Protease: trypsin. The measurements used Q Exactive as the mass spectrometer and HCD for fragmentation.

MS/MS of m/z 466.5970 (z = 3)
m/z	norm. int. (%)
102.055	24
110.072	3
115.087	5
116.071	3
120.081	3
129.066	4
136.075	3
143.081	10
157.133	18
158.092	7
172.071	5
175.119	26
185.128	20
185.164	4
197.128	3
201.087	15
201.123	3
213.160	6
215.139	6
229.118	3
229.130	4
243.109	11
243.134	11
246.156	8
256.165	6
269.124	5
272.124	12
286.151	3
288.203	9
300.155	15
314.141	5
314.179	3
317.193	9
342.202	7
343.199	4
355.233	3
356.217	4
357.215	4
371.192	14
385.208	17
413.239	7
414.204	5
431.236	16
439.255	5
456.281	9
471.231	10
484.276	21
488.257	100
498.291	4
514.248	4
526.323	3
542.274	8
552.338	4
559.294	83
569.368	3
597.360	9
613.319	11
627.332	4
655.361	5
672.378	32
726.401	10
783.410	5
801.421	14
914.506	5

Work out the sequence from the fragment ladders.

For the precursor at m/z 466.5970 in charge state 3+, the neutral mass is 1396.769 Da.

Start at 19.018 (water plus a proton) and follow the y series from the C-terminus:
y1 175.119: +156.101 = R
y2 246.156: +71.037 = A
y3 317.193: +71.037 = A
y4 431.236: +114.043 = N
y5 488.257: +57.021 = G
y6 559.294: +71.037 = A
y7 672.378: +113.084 = L/I
y8 801.421: +129.043 = E
y9 914.506: +113.085 = L/I
Remainder from the last y ion to MH+: 483.27 = an unread stretch

b series, N-terminal residue first, counted from a proton (1.007):
b2 185.128: +184.121 = perhaps A + L/I (order unknown)
b3 256.165: +71.037 = A
b4 385.208: +129.043 = E
b5 484.276: +99.068 = V
b6 597.360: +113.084 = L/I
b7 726.401: +129.041 = E

Partial sequence: {184.121}AEVLELAGNAAR. Any L could be I.

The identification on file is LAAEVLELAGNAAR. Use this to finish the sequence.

LA weighs 184.121, for the gap of 184.121.
Whole peptide: calculated 1396.767 Da, measured 1396.769.

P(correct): 0.99
Marked peaks:
175.119  y1 +R
246.156  y2 +A
317.193  y3 +A
431.236  y4 +N
488.257  y5 +G
559.294  y6 +A
672.378  y7 +L
801.421  y8 +E
914.506  y9 +L
185.128  b2 +LA
256.165  b3 +A
385.208  b4 +E
484.276  b5 +V
597.360  b6 +L
726.401  b7 +E
158.092  y1-NH3
229.130  y2-NH3
471.231  y5-NH3
783.410  y8-H2O
157.133  a2
357.215  a4
456.281  a5
569.368  a6
115.087  int. AA-CO
129.066  int. AG
143.081  int. AA
172.071  int. GN
185.164  int. VL-CO
201.087  int. AE
201.123  int. EV-CO
213.160  int. VL
215.139  int. LE-CO
229.118  int. EV
243.109  int. AGN
243.134  int. LE
272.124  int. AAE
300.155  int. AEV
342.202  int. EVL
356.217  int. LEL
371.192  int. AAEV
413.239  int. AEVL
102.055  imm. E